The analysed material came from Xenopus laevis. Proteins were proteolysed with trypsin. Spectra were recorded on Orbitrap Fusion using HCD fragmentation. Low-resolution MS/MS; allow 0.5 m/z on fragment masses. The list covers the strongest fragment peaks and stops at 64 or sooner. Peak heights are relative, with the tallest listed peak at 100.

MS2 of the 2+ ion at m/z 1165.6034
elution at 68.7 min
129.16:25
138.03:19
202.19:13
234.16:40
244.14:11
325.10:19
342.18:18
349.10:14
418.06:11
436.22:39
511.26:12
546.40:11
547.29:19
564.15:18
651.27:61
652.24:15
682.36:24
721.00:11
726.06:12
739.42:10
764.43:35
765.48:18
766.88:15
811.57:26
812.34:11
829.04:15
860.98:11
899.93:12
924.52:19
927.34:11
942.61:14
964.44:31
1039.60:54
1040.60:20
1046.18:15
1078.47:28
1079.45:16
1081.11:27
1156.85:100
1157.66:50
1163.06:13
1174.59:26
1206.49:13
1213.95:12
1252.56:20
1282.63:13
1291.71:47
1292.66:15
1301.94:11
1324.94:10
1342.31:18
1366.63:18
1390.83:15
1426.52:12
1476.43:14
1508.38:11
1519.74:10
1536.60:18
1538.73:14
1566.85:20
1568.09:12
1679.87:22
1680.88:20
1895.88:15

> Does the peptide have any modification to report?
No reportable modification.

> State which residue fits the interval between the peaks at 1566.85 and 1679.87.
The observed gap, 113.02, agrees with the residue mass of leucine or isoleucine (L/I), 113.08.

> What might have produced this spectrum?
ANRLQVELDNVNSLLSQSDSK, 0.99

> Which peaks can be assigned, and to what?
[(129.16, "y1-H2O"), (234.16, "y2"), (325.10, "b3-NH3"), (342.18, "b3"), (349.10, "y3"), (436.22, "y4"), (547.29, "y5-NH3"), (564.15, "y5"), (651.27, "y6"), (652.24, "y6 isotope"), (682.36, "b6"), (764.43, "y7"), (765.48, "y7 isotope"), (811.57, "b7"), (924.52, "b8"), (964.44, "y9"), (1039.60, "b9"), (1040.60, "b9 isotope"), (1078.47, "y10"), (1079.45, "y10 isotope"), (1156.85, "p-H2O++"), (1252.56, "b11"), (1291.71, "y12"), (1292.66, "y12 isotope"), (1366.63, "b12"), (1519.74, "y14"), (1566.85, "b14"), (1679.87, "b15"), (1680.88, "b15 isotope")]

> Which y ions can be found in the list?
y2, y3, y4, y5, y6, y7, y9, y10, y12 and y14.